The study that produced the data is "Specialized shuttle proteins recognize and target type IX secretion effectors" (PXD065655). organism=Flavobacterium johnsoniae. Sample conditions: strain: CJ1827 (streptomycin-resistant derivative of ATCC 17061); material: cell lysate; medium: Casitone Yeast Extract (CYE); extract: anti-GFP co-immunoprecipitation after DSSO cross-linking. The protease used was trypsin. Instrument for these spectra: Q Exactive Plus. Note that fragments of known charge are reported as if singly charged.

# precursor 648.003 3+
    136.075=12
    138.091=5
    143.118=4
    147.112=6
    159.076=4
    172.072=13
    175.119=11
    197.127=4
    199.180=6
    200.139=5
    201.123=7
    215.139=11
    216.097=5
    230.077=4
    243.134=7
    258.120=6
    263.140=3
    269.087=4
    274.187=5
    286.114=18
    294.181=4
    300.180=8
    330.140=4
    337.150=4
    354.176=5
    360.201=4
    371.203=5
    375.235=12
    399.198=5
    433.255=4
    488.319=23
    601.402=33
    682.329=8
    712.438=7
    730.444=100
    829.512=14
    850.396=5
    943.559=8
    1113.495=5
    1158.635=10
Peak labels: b2 = 172.072; y1 = 175.119; int. LT-H2O = 197.127; int. VT = 201.123; int. LT = 215.139; int. TN = 216.097; int. GGD = 230.077; int. EI = 243.134; a3 = 258.120; b3-NH3 = 269.087; y2 = 274.187; b3 = 286.114; int. TNN = 330.140; a4 = 371.203; y3 = 375.235; b4 = 399.198; y4 = 488.319; y5 = 601.402; y6-H2O = 712.438; y6 = 730.444; y7 = 829.512; y8 = 943.559; b12 = 1113.495
Match: GNNLGGDGVTNNVEILTVR
Match confidence: secure, 99%
Formula: C80H136N26O30
Calculated mass: 1940.9916 Da
Share of listed intensity explained: 76%
Backbone bonds with an ion: 11 of 18
Order not shown by the fragments: G1-N2, G5-N11